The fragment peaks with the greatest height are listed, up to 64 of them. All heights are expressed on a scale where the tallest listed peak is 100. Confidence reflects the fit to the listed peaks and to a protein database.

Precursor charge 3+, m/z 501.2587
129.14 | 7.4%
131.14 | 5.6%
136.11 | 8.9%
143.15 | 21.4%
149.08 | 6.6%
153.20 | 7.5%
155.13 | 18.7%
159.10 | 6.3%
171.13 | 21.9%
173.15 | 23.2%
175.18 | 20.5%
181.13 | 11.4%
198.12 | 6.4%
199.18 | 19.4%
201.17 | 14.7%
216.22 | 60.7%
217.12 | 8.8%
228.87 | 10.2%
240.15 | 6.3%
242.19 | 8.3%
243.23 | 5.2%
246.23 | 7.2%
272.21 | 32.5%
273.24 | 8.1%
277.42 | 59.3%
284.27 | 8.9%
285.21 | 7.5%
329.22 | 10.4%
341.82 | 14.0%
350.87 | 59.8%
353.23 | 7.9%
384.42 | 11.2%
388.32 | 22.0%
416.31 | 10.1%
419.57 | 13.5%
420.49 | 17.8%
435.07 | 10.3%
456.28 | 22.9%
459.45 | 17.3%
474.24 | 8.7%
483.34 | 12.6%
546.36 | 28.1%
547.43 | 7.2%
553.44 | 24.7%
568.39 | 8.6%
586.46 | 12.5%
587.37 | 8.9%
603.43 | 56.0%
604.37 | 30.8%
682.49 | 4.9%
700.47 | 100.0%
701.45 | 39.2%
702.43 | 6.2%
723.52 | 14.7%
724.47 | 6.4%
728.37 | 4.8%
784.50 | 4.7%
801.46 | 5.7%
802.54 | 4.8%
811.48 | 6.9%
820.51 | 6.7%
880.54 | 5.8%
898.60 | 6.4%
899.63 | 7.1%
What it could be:
  SQLSTSPTPGSAAAAR [99%]
PTMs: none | Elemental formula: C61H104N20O24 | Theoretical neutral mass: 1500.7532 Da | Source protein: Serine/threonine-protein kinase tousled-like 1 (TLK1, Q9UKI8)
Ions assigned: 700.47 = y(8), 216.22 = b(2), 350.87 = y(8)++, 603.43 = y(7), 546.36 = y(6), 388.32 = y(4), 175.18 = y(1), 199.18 = b(2)-NH3, 459.45 = y(5), 341.82 = y(8)-H2O++, 586.46 = b(6)-H2O or y(7)-NH3, 329.22 = b(3), 416.31 = b(4), 246.23 = y(2), 547.43 = y(6) isotope, 899.63 = b(9), 898.60 = y(10), 198.12 = b(2)-H2O, 880.54 = y(10)-H2O, 801.46 = y(9), 682.49 = y(8)-H2O

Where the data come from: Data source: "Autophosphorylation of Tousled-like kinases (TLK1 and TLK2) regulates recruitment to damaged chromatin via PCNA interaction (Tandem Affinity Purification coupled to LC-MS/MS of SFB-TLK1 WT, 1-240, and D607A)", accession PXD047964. Species sampled: Homo sapiens. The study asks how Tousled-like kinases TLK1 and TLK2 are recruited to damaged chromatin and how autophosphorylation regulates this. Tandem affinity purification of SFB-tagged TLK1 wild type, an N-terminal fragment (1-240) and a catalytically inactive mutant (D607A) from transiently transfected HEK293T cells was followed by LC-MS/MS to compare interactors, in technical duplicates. Recorded for this sample: strain: HEK293T; material: cells; treatment: tandem affinity purification with SFB-TLK1 bait; extract: streptavidin and S-protein affinity purified complexes. Digestion enzyme: trypsin. Recorded on Orbitrap Fusion Lumos. Expect fragment mass errors of up to 0.5 m/z.